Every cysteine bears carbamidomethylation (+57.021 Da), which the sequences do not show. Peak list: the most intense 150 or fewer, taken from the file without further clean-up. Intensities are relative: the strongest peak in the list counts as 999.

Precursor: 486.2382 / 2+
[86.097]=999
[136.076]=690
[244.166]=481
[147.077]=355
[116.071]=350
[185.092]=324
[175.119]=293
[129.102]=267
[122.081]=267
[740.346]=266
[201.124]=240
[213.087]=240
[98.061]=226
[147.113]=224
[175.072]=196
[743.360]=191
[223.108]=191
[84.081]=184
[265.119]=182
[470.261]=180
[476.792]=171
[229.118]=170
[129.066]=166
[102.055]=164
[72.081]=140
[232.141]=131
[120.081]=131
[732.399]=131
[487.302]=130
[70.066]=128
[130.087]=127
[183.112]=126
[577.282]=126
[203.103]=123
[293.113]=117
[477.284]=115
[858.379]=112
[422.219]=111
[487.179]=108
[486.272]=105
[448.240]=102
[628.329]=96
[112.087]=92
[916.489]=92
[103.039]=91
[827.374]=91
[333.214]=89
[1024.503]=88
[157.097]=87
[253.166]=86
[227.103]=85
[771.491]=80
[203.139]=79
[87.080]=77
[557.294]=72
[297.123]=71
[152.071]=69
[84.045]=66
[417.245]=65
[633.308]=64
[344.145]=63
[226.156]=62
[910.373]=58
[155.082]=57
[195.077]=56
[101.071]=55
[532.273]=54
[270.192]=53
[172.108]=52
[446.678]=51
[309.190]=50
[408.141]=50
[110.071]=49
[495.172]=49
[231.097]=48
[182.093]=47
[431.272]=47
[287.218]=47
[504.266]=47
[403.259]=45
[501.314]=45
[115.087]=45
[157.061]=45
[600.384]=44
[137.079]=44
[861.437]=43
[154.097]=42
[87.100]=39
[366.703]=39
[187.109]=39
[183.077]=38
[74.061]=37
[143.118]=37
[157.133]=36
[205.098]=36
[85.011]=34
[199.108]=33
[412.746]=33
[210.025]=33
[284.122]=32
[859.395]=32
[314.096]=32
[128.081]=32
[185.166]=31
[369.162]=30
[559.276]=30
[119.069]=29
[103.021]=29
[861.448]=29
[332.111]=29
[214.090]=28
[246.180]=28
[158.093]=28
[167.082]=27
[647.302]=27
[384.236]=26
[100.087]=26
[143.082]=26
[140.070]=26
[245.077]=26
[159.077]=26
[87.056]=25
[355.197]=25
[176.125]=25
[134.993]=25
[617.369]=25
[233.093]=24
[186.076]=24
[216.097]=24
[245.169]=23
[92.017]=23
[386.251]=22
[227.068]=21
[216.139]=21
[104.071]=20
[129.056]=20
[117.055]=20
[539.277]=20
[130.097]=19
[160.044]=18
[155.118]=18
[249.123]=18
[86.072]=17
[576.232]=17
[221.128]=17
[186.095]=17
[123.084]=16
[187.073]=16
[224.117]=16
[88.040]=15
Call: LDDASPEPK
Certainty: 99%
Formula: C41H66N10O17
Monoisotopic mass: 970.4607 Da
Protein match: Methionine--tRNA ligase, cytoplasmic (MES1, P00958)
Position in protein: 369-377
Taxon: Saccharomyces cerevisiae
Precursor neutral mass: 970.462 Da
Residues whose order the peaks leave open: P6-E7
Marked peaks:
y1	147.11
y2	244.17
y4	470.26
y5	557.29
y6	628.33
y7	743.36
y8	858.38
b2	229.12
b3	344.15
y1-H2O	129.10
y1-NH3	130.09
y2-H2O	226.16
y3-H2O	355.20
y5-H2O	539.28
a2	201.12
imm(P)	70.07
imm(E-H2O)	84.05
imm(K-NH3)	84.08
imm(L/I)	86.10
imm(D)	88.04
imm(E)	102.06
imm(L/I) 13C	87.10
y2 13C	245.17

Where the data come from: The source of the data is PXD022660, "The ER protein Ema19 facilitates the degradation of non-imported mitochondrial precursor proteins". Organisms in this study: Chlamydomonas reinhardtii and Saccharomyces cerevisiae. Sample conditions: material: cell lysate; medium: full medium with 2% glucose; extract: GFP-Trap co-immunoprecipitation, on-bead tryptic digest. The protease here was trypsin. Spectra were acquired on Q Exactive HF. Fragment peaks have been charge-reduced to 1+ wherever their charge could be determined.